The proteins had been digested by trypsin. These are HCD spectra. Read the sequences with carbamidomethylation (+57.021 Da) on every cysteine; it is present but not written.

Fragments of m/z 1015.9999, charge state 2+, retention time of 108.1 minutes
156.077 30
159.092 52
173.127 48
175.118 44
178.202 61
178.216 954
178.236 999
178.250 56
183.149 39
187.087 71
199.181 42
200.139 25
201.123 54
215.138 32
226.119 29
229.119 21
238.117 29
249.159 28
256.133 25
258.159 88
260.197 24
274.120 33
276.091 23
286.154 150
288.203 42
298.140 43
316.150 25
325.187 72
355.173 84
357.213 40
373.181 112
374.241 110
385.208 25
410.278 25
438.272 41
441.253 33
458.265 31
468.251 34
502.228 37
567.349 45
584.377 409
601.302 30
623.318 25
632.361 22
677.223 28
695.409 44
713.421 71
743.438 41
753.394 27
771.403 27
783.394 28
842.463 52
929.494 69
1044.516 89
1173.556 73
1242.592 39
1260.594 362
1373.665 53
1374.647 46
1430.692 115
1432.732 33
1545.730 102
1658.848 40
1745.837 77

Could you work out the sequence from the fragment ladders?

Precursor at m/z 1015.9999 and 2+, hence neutral mass 2029.985 Da.

The y ions, taken from the C-terminus, build up from water plus a proton (19.018):
y2 260.197: +241.179 = a gap that could be K + L/I
y3 374.241: +114.044 = N
y5 584.377: +210.136 = a gap that could be L/I + P
y6 713.421: +129.044 = E
y7 842.463: +129.042 = E
y8 929.494: +87.031 = S
y9 1044.516: +115.022 = D
y10 1173.556: +129.040 = E
y11 1260.594: +87.038 = S
y12 1373.665: +113.071 = L/I
y13 1430.692: +57.027 = G
y14 1545.730: +115.038 = D
y16 1745.837: +200.107 = a gap that could be L/I + S, or T + V
From: last y ion; to: whole peptide (MH+); difference: 285.16 = a gap that could be E + R, or V + W

Starting from a proton (1.007), the b series reads from the N-terminus:
b2 286.154: +285.147 = a gap that could be E + R, or V + W
b3 373.181: +87.027 = S
b5 601.302: +228.121 = a gap that could be D + L/I, or E + V
b7 771.403: +170.101 = a gap that could be A + V, or G + L/I

Between the cleavages of b 373.181 and y 1545.730, by the precursor mass: 113.09 = L/I

Combined: [gap 285.147]SLDGLSEDSEE[gap 210.136]N[gap 241.179]. These steps give only the mass of each gap. Any L could be I.

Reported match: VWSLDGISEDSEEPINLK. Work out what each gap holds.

VW accounts for the 285.147 gap (calc. 285.148).
PI accounts for the 210.136 gap (calc. 210.137).
LK accounts for the 241.179 gap (calc. 241.179).
Calculated mass 2029.984 Da; observed 2029.985 Da.

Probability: 0.99
Peak identities:
584.377: y5
1260.594: y11
286.154: b2
1430.692: y13
373.181: b3
374.241: y3
1545.730: y14
1044.516: y9
258.159: a2
355.173: b3-H2O
1745.837: y16
1173.556: y10
325.187: int. PIN
713.421: y6
929.494: y8
201.123: int. SL
1373.665: y12
159.092: W immonium
842.463: y7
173.127: int. SL-CO
567.349: y5-NH3
695.409: y6-H2O
298.140: int. SLD-H2O
438.272: int. PINL
357.213: y3-NH3
1242.592: y11-H2O
502.228: int. WSLD
468.251: b4-H2O
274.120: int. WS
601.302: b5
771.403: b7
753.394: b7-H2O
316.150: int. SLD
260.197: y2
229.119: int. LD